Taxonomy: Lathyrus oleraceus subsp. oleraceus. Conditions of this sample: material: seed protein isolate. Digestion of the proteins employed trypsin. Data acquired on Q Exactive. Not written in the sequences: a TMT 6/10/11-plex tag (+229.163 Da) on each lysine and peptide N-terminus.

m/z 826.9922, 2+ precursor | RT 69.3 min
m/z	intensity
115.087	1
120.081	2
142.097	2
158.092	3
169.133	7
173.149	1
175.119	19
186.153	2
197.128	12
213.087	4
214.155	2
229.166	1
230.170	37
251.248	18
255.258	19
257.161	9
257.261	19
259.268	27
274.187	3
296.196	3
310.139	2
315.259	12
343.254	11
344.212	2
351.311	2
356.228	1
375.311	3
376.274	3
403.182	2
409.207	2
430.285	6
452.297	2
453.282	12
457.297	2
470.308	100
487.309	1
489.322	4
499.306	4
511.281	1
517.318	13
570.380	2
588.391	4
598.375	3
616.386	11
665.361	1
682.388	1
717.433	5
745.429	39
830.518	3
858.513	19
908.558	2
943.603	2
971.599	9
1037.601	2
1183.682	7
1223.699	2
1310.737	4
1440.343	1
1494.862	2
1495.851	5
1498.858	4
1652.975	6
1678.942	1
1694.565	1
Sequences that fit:
1. ISSVEILPDPVVR [99%]
Modifications: only the fixed ones
Elemental formula: C72[13C]4H130N17[15N]O22
Monoisotopic mass: 1651.9712 Da
Explained intensity: 75%
Protein match: MD-2-related lipid-recognition domain-containing protein (KIW84_020799, A0A9D4Y7C8)
Position in protein: 47-59
Species: Pisum sativum
Observed mass: 1651.970 Da
Order taken from the database: P8-D9, P10-V11
Ion assignments: {"y1-NH3": 158.09, "int. PV-CO": 169.13, "y1": 175.12, "int. PV": 197.13, "int. PD": 213.09, "intact tag": 230.17, "y2-NH3": 257.16, "y2": 274.19, "int. PVV": 296.20, "int. PDP": 310.14, "a1": 315.26, "b1": 343.25, "y3-NH3": 356.23, "int. SSVE": 403.18, "int. PDPV": 409.21, "b2": 430.29, "y4-H2O": 452.30, "y4-NH3": 453.28, "y4": 470.31, "a3": 489.32, "b3-H2O": 499.31, "b3": 517.32, "a4": 588.39, "b4-H2O": 598.38, "b4": 616.39, "y6-NH3": 665.36, "y6": 682.39, "a5": 717.43, "b5": 745.43, "a6": 830.52, "b6": 858.51, "y8": 908.56, "a7": 943.60, "b7": 971.60, "y9": 1037.60, "b9": 1183.68, "y11": 1223.70, "y12": 1310.74, "precursor": 1652.98}